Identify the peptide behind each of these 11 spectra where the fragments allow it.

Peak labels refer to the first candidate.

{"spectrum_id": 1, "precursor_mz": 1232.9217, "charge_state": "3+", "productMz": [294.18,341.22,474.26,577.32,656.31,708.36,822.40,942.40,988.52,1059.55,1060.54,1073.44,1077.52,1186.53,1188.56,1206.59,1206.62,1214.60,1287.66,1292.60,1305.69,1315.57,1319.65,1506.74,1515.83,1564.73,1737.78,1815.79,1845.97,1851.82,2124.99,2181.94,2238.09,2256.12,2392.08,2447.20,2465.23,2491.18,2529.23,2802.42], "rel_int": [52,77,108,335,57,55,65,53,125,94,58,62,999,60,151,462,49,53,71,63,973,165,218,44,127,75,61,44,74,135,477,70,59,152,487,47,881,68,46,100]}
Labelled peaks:
mz,ion
1077.52,y9
1305.69,b12
2392.08,y21
577.32,y4
1319.65,y11
1188.56,y10-H2O
1851.82,y16
1515.83,b14
988.52,b9
1059.55,b10
1564.73,y13
1845.97,b17
2181.94,y19
822.40,y6
656.31,int. PISGWN[Deamidated]
708.36,y5
294.18,y2
1206.62,b11
Proposed sequence: KIGYNPDTVAFVPISGWN[Deamidated]GDNMLEPSANMPWFK (0.65); or KIGYNPDTVAFVPISGWNGDN[Deamidated]MLEPSANMPWFK (0.10)
Observed mass: 3695.743 Da

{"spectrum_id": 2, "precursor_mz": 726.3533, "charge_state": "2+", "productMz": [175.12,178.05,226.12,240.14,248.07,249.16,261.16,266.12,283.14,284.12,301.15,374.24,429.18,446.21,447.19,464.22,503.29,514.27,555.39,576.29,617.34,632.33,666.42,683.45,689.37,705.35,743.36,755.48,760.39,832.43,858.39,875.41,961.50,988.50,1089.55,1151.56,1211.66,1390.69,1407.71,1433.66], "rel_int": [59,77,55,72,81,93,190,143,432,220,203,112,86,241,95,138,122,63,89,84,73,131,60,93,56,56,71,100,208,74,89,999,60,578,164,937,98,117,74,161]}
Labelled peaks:
mz,ion
875.41,y7
1151.56,y9
988.50,y8
283.14,b2-H2O
446.21,b3-H2O
284.12,b2-NH3
760.39,y6
301.15,b2
261.16,y2
464.22,b3
632.33,y5
503.29,y4
374.24,y3
447.19,b3-NH3
858.39,y7-NH3
576.29,y9²⁺
743.36,y6-NH3
Proposed sequence: EK[Carbamyl]YIDQEELNK (0.85); or [Carbamyl]-EKYIDQEELNK (0.05)
Observed mass: 1450.692 Da

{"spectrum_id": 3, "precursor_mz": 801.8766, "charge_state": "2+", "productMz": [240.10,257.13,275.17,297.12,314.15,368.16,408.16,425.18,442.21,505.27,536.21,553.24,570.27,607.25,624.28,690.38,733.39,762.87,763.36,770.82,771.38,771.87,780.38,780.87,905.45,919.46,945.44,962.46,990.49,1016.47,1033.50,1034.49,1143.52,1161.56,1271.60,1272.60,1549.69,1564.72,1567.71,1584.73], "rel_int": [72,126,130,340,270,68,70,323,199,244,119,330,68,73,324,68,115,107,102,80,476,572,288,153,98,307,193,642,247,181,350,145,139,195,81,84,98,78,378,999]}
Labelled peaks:
mz,ion
962.46,y9
1033.50,y10
297.12,b3-NH3
553.24,b5-NH3
624.28,b6-NH3
425.18,b4-NH3
314.15,b3
505.27,y4
442.21,b4
1161.56,y11
945.44,y9-NH3
1016.47,y10-NH3
275.17,y2
257.13,int. QQ
733.39,y6
905.45,y8
1272.60,y12-NH3
1271.60,y12-H2O
570.27,b5
Proposed sequence: QGQQQAGGDGK[Carbamyl]TEQK (0.90)
Observed mass: 1601.739 Da

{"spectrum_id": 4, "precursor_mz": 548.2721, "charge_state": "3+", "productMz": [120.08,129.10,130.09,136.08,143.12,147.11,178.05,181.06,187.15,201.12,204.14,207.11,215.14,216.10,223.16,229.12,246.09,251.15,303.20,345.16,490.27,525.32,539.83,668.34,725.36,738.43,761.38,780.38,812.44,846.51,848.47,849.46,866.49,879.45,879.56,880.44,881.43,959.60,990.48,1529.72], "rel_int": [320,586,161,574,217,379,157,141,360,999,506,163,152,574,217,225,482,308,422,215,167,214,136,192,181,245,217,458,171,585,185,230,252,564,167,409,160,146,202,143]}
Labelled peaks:
mz,ion
129.10,y1-H2O
136.08,immonium Y
204.14,y2
147.11,y1
120.08,immonium F
143.12,a1
668.34,y6
130.09,y1-NH3
Proposed sequence: [Carbamidomethyl]-INFDKYHPGYFGK (0.35)
Observed mass: 1641.794 Da

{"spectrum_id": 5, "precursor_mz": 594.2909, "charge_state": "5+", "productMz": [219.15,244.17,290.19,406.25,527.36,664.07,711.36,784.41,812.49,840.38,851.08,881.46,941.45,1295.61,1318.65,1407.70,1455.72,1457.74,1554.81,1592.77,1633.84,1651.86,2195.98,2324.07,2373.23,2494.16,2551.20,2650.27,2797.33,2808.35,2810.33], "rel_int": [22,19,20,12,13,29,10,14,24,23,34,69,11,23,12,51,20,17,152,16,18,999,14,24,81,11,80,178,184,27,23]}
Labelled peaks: no ion series assigned
Proposed sequence: not identified
Observed mass: 2966.418 Da

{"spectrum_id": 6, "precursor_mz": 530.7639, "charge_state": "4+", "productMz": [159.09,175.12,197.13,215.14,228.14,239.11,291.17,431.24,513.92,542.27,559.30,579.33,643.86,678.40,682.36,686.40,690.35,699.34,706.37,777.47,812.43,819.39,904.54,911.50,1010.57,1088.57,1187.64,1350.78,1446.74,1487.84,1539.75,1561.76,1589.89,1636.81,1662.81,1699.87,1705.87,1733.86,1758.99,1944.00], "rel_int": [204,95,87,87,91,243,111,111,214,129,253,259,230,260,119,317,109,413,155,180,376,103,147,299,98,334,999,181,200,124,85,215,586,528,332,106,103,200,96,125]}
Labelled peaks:
mz,ion
1187.64,y9
1088.57,y8
1662.81,y13
686.40,y5
643.86,y10²⁺
1561.76,y12
159.09,immonium W
1446.74,y11
175.12,y1
Proposed sequence: WGTLTDC[Carbamidomethyl]VVMRDPQTK[Carbamidomethyl]R (0.70)
Observed mass: 2119.026 Da

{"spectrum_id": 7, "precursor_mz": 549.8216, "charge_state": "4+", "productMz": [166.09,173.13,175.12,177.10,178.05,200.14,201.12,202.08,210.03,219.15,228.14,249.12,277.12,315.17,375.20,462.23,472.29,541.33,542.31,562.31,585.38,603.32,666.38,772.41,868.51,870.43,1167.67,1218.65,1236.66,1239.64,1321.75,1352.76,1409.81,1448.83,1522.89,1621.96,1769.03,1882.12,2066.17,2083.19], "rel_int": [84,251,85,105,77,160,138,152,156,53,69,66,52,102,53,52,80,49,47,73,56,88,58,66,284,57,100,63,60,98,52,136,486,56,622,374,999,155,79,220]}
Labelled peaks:
mz,ion
1769.03,y15
1522.89,y13
1409.81,y12
1621.96,y14
868.51,y7
173.13,a2
2083.19,y18
1882.12,y16
202.08,int. SN
201.12,b2
315.17,b3
1167.67,y10
175.12,y1
472.29,y4
2066.17,y18-NH3
228.14,y4-NH3²⁺
585.38,y5
375.20,int. NIF
541.33,y14³⁺
Proposed sequence: LSNIFVIGK[Carbamidomethyl]GNKPWISLPR (0.55); or LSNIFVIGKGNK[Carbamidomethyl]PWISLPR (0.15)
Observed mass: 2195.257 Da

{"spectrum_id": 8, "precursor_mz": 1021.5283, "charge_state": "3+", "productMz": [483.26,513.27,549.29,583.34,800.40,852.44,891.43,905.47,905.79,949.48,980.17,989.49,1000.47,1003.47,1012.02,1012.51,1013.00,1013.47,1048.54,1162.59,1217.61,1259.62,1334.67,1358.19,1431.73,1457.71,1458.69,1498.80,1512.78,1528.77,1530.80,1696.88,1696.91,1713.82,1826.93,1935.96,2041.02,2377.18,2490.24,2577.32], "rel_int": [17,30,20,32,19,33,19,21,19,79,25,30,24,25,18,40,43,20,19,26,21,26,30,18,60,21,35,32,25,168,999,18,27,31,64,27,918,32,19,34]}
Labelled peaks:
mz,ion
2041.02,y18
1528.77,y13
1826.93,y16
1012.51,y18-NH3²⁺
852.44,y7
583.34,y4
989.49,y8
1217.61,y10
800.40,y14²⁺
1012.02,y18-H2O²⁺
Proposed sequence: APDVDIKGPKVDINAPDVEVHGPDWHLK via the M+1 peak (0.80); or APDVDIKGPKVDIN[Deamidated]APDVEVHGPDWHLK (0.10)
Observed mass: 3061.563 Da (M+1 peak)

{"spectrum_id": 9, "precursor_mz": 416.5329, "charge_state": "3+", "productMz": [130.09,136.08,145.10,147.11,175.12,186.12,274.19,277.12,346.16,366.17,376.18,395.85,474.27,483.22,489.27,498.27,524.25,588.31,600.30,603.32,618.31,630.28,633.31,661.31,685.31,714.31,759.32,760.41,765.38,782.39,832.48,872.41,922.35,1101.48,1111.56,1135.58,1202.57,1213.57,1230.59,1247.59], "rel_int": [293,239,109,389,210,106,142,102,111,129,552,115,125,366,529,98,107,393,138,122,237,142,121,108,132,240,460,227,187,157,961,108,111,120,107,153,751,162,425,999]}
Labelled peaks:
mz,ion
1247.59,p
376.18,y4
489.27,y5
759.32,b5
147.11,y1
483.22,b3
130.09,y1-NH3
618.31,y6
765.38,y7
630.28,b4
600.30,y6-H2O
1101.48,b9
346.16,b2
872.41,b6
Proposed sequence: [Carbamidomethyl]-C[Carbamidomethyl]KHFELGGDK (0.55); or C[Carbamidomethyl]K[Carbamidomethyl]HFELGGDK (0.20)
Observed mass: 1246.577 Da

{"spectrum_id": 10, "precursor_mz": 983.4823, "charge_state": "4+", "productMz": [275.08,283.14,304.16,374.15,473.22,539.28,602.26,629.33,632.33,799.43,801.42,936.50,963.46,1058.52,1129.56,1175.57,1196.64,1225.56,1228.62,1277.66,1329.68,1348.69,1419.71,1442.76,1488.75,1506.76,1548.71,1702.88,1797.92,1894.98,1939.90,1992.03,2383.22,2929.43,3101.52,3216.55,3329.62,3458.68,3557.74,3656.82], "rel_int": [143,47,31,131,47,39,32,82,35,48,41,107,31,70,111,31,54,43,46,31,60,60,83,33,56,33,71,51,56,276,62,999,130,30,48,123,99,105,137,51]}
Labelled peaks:
mz,ion
1992.03,y17
1894.98,y16
275.08,b2
3557.74,y30
374.15,b3
2383.22,y20
3216.55,y27
936.50,y8
3458.68,y29
3329.62,y28
629.33,y5
1548.71,b13
1939.90,b16
1797.92,y15
1196.64,y10
3656.82,y31
3101.52,y26
799.43,y7
473.22,b4
632.33,y16³⁺
1442.76,y12
602.26,b5
304.16,y2
Proposed sequence: NC[Carbamidomethyl]VVELN[Deamidated]FGQKEEPFFPPPEEFVFIHAVPVEER (0.85); or NC[Carbamidomethyl]VVELNFGQ[Deamidated]KEEPFFPPPEEFVFIHAVPVEER (0.05)
Observed mass: 3929.900 Da

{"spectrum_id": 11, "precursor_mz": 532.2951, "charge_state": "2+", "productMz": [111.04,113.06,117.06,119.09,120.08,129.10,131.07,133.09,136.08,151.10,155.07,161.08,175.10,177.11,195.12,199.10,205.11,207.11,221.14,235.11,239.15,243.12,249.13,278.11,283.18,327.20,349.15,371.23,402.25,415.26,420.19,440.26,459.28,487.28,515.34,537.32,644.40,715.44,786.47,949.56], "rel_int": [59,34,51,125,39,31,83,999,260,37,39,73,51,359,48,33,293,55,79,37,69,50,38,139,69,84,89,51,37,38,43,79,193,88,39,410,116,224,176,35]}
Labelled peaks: no ion series assigned
Proposed sequence: none found
Observed mass: 1062.576 Da

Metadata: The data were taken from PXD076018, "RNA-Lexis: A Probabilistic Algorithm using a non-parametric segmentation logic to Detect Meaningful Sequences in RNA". This one is from Homo sapiens. The digestion used trypsin. Mass spectrometer: Orbitrap Exploris 480. Charge deconvolution was applied to those fragments whose charge was readable.